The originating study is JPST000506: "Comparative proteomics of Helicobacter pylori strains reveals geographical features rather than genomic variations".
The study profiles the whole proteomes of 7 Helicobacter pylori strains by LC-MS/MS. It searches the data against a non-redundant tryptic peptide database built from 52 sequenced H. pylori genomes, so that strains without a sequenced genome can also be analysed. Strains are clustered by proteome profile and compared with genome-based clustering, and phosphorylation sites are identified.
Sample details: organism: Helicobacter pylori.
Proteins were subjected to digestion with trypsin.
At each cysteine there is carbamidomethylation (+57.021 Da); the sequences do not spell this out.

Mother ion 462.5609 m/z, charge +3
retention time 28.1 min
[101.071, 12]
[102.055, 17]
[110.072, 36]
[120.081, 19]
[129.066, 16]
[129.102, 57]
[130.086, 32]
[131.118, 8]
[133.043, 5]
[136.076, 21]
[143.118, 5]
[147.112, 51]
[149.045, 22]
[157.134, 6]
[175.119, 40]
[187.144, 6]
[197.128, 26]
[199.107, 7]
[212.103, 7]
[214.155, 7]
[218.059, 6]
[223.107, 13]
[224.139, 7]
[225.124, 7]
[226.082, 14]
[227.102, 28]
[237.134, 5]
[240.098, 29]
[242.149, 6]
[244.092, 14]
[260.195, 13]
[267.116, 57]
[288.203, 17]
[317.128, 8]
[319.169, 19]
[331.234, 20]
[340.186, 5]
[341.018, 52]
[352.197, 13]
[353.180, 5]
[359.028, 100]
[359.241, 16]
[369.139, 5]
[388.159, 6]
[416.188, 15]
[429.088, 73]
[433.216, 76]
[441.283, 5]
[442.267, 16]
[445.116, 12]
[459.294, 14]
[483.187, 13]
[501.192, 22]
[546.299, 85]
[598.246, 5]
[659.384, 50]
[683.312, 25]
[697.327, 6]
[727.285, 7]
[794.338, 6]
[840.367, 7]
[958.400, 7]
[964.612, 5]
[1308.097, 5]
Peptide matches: {"EQENPEILNGSR": "99%"}
Chemical formula: C56H92N18O23
Precursor error: +1.9 ppm
Matched intensity: 31%
Source protein: Signal recognition particle protein (ffh, P56005)
Position in protein: 380-391
Taxon: Helicobacter pylori
Stretches of unproven order: E1-N4, G10-S11
Fragment assignments: y1 175.12, y3 319.17, y4 433.22, y5 546.30, y6 659.38, b4 501.19, b5 598.25, b6 727.29, b7 840.37, y4-NH3 416.19, b2-H2O 240.10, b3-H2O 369.14, b4-H2O 483.19, a1 102.06, internal PEI 340.19, immonium Q 101.07